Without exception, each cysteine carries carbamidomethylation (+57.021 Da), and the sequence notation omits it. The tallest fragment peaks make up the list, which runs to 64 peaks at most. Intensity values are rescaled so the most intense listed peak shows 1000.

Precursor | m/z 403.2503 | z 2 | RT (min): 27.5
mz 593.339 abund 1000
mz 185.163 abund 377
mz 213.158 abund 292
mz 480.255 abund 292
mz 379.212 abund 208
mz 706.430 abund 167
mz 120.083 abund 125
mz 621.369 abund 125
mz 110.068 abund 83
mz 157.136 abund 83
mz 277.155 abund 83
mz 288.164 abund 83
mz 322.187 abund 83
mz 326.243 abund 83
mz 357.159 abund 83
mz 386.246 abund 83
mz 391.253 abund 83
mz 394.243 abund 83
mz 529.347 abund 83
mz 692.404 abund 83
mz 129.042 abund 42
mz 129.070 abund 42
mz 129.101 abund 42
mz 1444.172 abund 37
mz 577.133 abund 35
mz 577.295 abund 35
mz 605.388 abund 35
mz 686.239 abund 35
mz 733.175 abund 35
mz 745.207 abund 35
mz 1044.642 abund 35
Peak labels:
y2: 322.187
y3: 379.212
y4: 480.255
y5: 593.339
y6: 706.430
b2: 213.158
b3: 326.243
a2: 185.163
prec-H2O^2+: 394.243
imm. F: 120.083
Ranking:
- VLLTGFR (99%)
PTMs: none | Elemental formula: C38H64N10O9 | Error: +0.3 ppm | Backbone bonds with an ion: 5 of 6 | Precursor neutral mass: 804.486 Da | Order not fixed by the main ion series: F6-R7

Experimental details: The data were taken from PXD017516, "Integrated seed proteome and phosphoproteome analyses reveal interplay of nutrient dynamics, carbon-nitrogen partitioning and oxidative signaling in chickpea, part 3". The analysed material came from Cicer arietinum. Proteolysis was carried out with trypsin. These spectra were measured on TripleTOF 6600.